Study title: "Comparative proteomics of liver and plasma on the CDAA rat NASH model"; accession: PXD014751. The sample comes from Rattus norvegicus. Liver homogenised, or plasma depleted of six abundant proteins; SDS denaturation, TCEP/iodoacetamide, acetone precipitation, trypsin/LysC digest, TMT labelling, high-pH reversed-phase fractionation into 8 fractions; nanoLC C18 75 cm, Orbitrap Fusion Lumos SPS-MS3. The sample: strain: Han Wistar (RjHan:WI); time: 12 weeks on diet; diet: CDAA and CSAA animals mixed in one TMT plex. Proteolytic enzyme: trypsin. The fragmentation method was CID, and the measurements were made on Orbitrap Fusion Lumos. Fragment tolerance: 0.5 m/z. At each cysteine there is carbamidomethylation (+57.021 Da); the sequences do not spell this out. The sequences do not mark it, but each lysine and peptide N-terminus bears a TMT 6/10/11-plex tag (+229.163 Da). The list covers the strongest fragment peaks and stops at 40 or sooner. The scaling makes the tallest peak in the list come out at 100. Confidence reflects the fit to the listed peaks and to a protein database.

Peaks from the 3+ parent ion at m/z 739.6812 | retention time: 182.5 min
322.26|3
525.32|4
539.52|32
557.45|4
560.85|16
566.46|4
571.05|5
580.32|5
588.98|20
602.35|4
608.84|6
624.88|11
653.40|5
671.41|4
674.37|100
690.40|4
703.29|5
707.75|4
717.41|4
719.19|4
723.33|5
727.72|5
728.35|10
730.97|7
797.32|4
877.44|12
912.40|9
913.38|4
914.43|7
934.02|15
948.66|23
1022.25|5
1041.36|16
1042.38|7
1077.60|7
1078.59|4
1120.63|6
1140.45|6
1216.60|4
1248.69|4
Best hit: TLLNENYVEDDDNMFR [0.99]
PTMs: only the fixed ones | Calculated monoisotopic mass: 2216.0259 Da | Error: -1.8 ppm | Share of listed intensity explained: 37% | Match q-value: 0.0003 | Neutral mass: 2216.022 Da | Residues whose order the peaks leave open: T1-L3, E5-N6, D11-M14, F15-R16
Interpreted peaks: 539.52 [b7++], 948.66 [b14++], 588.98 [b8++], 1041.36 [y8], 912.40 [y7], 1077.60 [b7], 1042.38 [y8 M+1], 914.43 [b6], 1140.45 [y9], 557.45 [b3], 913.38 [y7 M+1], 671.41 [b4], 1078.59 [b7 M+1], 797.32 [y6], 322.26 [y2]